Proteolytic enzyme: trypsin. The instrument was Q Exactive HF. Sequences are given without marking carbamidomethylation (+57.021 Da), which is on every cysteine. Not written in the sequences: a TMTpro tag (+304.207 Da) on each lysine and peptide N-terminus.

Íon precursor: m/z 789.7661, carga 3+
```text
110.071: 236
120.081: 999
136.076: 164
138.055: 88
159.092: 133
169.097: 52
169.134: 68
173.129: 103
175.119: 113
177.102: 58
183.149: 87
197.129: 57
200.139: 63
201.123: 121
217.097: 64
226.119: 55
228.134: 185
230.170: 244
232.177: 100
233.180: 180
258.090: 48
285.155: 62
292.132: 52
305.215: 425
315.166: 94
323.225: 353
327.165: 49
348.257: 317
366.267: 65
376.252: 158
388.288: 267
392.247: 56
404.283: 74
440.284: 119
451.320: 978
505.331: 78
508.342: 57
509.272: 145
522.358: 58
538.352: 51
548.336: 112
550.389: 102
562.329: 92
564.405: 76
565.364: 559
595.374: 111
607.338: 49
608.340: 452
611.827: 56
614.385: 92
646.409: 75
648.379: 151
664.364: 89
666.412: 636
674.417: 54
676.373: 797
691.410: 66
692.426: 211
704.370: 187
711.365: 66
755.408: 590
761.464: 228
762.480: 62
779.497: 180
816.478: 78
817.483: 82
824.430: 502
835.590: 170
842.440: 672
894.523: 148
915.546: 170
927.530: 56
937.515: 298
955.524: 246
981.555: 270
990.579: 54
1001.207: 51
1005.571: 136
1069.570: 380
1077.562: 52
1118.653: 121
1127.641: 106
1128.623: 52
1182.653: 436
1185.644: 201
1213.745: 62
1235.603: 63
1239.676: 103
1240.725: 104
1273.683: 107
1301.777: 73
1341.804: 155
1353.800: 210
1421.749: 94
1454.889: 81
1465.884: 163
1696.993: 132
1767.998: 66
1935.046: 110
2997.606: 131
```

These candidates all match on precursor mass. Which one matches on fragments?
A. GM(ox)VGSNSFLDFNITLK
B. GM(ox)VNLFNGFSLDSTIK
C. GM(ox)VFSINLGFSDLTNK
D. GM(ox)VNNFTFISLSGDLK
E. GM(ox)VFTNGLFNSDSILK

C, namely GM(ox)VFSINLGFSDLTNK. Tally of matched b and y ions: 4 for A, 4 for B, 16 for C, 4 for D and 6 for E.

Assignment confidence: 99%
Matched peaks:
immonium F: 120.081
internal SI-28: 173.129
internal IN-28: 200.139
internal SI: 201.123
internal IN: 228.134
internal NLG: 285.155
internal GFS: 292.132
whole tag: 305.215
internal SIN: 315.166
y(1): 451.320
b(2): 509.272
y(2)-17: 548.336
y(2): 565.364
b(3): 608.340
y(3): 666.412
b(4)-64: 691.410
b(4): 755.408
y(4): 779.497
b(5)-18: 824.430
b(5): 842.440
y(5): 894.523
a(6): 927.530
b(6)-18: 937.515
b(6): 955.524
y(6): 981.555
b(7)-64: 1005.571
b(7): 1069.570
b(8)-64: 1118.653
y(7): 1128.623
b(8): 1182.653
y(8): 1185.644
b(9): 1239.676